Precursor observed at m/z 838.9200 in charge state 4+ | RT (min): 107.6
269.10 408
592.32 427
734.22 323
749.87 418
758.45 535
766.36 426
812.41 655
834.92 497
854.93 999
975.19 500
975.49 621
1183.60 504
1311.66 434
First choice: (ac)-MEKEEETTRELLLPNWQGSGSHGLTIAQR
Confidence in the match: about even, 60%
Neutral mass: 3351.651 Da
Peak labels: y7 at 758.45 | y12 at 1183.60 | y12^2+ at 592.32 | y13 at 1311.66 | y16^2+ at 854.93 | b12^2+ at 766.36

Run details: Sample: Mus musculus. The protease used was trypsin. MS2 spectra: HCD, acquired on Orbitrap Exploris 480.